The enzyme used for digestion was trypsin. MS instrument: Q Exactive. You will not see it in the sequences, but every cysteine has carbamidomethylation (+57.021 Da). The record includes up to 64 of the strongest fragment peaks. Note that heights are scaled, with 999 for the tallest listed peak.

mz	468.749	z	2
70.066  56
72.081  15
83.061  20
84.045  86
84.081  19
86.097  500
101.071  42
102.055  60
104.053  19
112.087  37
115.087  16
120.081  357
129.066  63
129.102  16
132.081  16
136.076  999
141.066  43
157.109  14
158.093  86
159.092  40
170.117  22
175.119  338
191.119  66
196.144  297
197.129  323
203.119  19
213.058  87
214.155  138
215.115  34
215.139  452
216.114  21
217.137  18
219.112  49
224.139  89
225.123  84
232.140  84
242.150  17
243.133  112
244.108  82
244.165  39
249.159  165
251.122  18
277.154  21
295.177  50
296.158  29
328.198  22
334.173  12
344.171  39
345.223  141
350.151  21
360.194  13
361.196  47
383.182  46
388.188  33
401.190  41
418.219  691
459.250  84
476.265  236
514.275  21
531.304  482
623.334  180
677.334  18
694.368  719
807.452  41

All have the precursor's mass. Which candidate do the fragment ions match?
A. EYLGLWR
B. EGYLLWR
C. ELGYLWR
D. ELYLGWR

The answer is ELYLGWR, option D. Matched b and y ions by option: 4 for A, 3 for B, 5 for C and 7 for D.

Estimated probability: 0.99
Fragment ions: imm(E-18) = 84.045 | imm(L/I) = 86.097 | a1 = 102.055 | imm(R-17) = 112.087 | imm(Y) = 136.076 | y1-18 = 157.109 | y1-17 = 158.093 | imm(W) = 159.092 | y1 = 175.119 | a2 = 215.139 | GW-28 internal = 216.114 | b2-18 = 225.123 | b2 = 243.133 | GW internal = 244.108 | LY-28 internal = 249.159 | LY internal = 277.154 | y2-17 = 344.171 | y2 = 361.196 | b3-18 = 388.188 | y3-17 = 401.190 | y3 = 418.219 | y4-17 = 514.275 | y4 = 531.304 | y5-17 = 677.334 | y5 = 694.368 | y6 = 807.452